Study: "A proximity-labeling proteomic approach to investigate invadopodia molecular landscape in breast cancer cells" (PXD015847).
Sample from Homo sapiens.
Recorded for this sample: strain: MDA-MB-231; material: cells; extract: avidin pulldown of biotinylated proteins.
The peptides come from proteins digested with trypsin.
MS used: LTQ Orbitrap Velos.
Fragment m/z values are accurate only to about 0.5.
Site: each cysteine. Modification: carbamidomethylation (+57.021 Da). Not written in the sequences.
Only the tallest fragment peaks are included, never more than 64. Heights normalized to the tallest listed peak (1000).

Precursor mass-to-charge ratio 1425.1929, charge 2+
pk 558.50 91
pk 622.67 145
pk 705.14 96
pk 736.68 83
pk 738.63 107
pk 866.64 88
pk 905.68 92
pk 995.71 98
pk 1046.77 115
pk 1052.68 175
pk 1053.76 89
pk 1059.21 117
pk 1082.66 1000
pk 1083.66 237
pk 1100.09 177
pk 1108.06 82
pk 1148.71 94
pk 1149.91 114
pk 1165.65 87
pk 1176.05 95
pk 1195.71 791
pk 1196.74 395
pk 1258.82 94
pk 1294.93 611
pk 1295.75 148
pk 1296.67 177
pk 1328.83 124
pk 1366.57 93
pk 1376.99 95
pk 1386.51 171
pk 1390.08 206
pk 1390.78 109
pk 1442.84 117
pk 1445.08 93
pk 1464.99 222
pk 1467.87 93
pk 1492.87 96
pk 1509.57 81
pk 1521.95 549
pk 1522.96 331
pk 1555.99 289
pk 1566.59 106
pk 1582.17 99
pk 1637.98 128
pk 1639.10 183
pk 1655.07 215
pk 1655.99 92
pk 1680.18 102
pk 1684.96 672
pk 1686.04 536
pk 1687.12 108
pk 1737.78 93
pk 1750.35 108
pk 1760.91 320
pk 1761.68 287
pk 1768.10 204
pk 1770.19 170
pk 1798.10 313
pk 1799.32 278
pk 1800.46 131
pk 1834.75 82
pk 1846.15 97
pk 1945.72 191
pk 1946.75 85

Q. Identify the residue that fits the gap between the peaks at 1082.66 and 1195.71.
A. It works out to 113.05, which fits leucine or isoleucine (L/I) (residue mass 113.08).

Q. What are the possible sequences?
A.
1) LTDDTDPFFLYNLVISEEDFQSLK (confidence 99%)

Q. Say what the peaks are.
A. 622.67: y5 | 866.64: y7 | 905.68: b8 | 995.71: y8 | 1046.77: y17^2+ | 1052.68: b9 | 1053.76: b9 isotope | 1082.66: y9 | 1083.66: y9 isotope | 1165.65: b10 | 1195.71: y10 | 1196.74: y10 isotope | 1294.93: y11 | 1295.75: y11 isotope | 1328.83: b11 | 1442.84: b12 | 1521.95: y13 | 1522.96: y13 isotope | 1555.99: b13 | 1637.98: b14-NH3 | 1655.07: b14 | 1655.99: b14 isotope | 1684.96: y14 | 1686.04: y14 isotope | 1768.10: b15 | 1798.10: y15

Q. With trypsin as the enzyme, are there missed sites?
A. No.

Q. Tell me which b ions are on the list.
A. b8, b9, b10, b11, b12, b13, b14 and b15.